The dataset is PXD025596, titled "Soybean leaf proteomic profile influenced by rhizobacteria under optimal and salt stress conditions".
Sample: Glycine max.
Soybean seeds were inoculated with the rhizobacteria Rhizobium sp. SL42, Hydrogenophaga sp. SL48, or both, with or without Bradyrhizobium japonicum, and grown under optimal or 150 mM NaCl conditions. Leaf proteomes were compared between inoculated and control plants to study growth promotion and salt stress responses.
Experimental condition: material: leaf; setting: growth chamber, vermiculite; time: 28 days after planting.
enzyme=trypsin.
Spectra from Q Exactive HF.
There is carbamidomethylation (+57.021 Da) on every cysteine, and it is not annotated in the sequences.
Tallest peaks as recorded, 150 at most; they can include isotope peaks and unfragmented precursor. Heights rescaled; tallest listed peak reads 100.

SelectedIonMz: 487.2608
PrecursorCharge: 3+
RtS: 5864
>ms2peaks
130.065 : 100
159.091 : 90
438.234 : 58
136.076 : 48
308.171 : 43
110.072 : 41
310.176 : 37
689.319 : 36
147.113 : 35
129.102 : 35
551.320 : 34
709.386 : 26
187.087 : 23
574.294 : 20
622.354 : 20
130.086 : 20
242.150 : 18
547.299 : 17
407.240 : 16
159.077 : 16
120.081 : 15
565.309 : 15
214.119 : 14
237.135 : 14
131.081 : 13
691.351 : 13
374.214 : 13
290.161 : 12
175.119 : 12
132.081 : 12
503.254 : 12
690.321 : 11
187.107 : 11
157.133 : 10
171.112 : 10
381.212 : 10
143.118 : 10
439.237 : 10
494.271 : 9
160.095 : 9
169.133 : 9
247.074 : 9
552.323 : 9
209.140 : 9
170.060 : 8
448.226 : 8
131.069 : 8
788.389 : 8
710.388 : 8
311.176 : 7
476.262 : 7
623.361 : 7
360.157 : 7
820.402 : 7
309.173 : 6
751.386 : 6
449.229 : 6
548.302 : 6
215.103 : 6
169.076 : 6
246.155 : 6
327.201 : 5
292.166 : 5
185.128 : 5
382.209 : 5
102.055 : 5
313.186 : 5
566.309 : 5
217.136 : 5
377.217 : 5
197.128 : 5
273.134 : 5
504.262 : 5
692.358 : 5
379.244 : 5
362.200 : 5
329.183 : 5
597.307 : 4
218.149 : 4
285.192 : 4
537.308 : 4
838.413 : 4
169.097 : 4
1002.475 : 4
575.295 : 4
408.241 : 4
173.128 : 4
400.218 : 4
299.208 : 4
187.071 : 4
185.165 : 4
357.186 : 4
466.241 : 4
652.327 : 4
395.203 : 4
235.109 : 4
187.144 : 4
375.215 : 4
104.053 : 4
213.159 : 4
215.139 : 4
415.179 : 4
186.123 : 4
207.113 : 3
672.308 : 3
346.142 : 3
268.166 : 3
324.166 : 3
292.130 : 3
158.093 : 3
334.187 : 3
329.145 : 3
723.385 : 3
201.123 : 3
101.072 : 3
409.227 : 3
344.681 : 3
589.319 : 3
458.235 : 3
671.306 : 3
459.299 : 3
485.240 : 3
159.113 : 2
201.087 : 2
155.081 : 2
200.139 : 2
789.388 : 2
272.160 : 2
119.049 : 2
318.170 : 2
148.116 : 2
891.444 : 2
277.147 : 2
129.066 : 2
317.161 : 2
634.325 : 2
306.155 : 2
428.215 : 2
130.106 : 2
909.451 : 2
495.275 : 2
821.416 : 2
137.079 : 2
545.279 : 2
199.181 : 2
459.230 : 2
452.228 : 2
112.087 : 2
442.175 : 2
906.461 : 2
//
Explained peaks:
| m/z | ion |
|---|---|
| 101.07 | int. GA-CO |
| 110.07 | Imm-H |
| 129.07 | int. GA |
| 129.10 | y(1)-H2O |
| 130.09 | y(1)-NH3 |
| 130.11 | y(1)-H2O M+1 |
| 131.08 | int. SA-CO |
| 136.08 | Imm-Y |
| 137.08 | Imm-Y M+1 |
| 143.12 | a(2) |
| 147.11 | y(1) |
| 148.12 | y(1) M+1 |
| 157.13 | int. AL-CO |
| 159.08 | int. SA |
| 159.09 | Imm-W |
| 159.11 | int. VS-CO |
| 160.10 | Imm-W M+1 |
| 169.10 | int. VS-H2O |
| 171.11 | b(2) |
| 185.13 | int. AL |
| 187.11 | int. VS |
| 207.11 | int. AY-CO |
| 209.14 | int. HV-CO |
| 235.11 | int. AY |
| 237.14 | int. HV |
| 242.15 | int. ALG |
| 272.16 | int. SAL |
| 290.16 | b(3)-H2O |
| 292.13 | int. GAY |
| 292.17 | y(2)-H2O |
| 306.16 | int. HVS-H2O |
| 308.17 | b(3) |
| 309.17 | b(3) M+1 |
| 310.18 | y(2) |
| 311.18 | y(2) M+1 |
| 313.19 | int. ALGA |
| 324.17 | int. HVS |
| 329.18 | int. SALG |
| 379.24 | a(4) |
| 381.21 | y(3) |
| 395.20 | int. HVSA |
| 407.24 | b(4) |
| 408.24 | b(4) M+1 |
| 438.23 | y(4) |
| 439.24 | y(4) M+1 |
| 476.26 | b(5)-H2O |
| 494.27 | b(5) |
| 495.28 | b(5) M+1 |
| 547.30 | b(6)-H2O |
| 548.30 | b(6)-H2O M+1 |
| 551.32 | y(5) |
| 552.32 | y(5) M+1 |
| 565.31 | b(6) |
| 566.31 | b(6) M+1 |
| 622.35 | y(6) |
| 623.36 | y(6) M+1 |
| 709.39 | y(7) |
| 710.39 | y(7) M+1 |
| 751.39 | b(7) |
| 820.40 | b(8)-H2O |
| 838.41 | b(8) |
| 891.44 | b(9)-H2O |
| 909.45 | b(9) |
Call: GIHVSAWSALGAYK (prob. 99%)
Calculated monoisotopic mass: 1458.7619 Da; Precursor error: -0.9 ppm; Matched intensity: 60%; Bonds covered: 12 of 13; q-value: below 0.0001; Order taken from the database: G1-I2